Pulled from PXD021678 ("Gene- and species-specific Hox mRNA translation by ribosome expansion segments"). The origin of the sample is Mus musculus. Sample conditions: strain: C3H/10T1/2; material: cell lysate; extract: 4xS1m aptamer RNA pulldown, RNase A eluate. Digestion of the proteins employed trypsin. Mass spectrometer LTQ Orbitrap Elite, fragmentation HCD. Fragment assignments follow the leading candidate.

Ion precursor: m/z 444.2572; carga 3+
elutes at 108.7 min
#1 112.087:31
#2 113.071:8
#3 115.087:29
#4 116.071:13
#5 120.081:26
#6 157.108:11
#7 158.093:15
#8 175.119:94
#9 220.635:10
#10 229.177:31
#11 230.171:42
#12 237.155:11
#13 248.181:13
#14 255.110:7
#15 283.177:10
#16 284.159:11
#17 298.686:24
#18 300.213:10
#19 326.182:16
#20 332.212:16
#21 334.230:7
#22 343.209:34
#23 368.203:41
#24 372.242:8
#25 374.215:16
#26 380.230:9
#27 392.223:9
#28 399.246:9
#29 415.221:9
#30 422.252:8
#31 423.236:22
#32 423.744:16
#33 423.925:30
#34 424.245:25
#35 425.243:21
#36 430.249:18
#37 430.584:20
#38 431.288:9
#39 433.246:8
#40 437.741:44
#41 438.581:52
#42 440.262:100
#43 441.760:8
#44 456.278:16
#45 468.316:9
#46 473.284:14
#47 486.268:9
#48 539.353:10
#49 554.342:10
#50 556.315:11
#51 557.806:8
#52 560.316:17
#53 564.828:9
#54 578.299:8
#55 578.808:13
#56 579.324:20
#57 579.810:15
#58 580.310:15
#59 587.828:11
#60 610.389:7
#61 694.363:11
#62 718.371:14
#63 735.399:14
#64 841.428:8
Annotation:
mz,ion
112.087,imm. R-NH3
120.081,imm. F
157.108,y1-H2O+
158.093,y1-NH3+
175.119,y1+
220.635,y4++
230.171,whole tag
237.155,b2++
298.686,y5++
326.182,y3-NH3+
343.209,y3+
368.203,b4++
422.252,y4-H2O+
423.236,y4-NH3+
437.741,b5-NH3++
438.581,precursor-NH3+++
440.262,y4+
456.278,b2-NH3+
486.268,b6-NH3++
694.363,y6-NH3+
718.371,b4-NH3+
735.399,b4+
841.428,y7-NH3+
Peptide call: (+229.16)-SRFDRPPAR - 0.99
Mods: a TMT 6/10/11-plex tag on the N-terminus
Molecular formula: C55[13C]4H96N19[15N]O15
Precursor mass error: +2.2 ppm
From protein: Serine/arginine-rich splicing factor 7 (Srsf7, Q8BL97)
Species: Mus musculus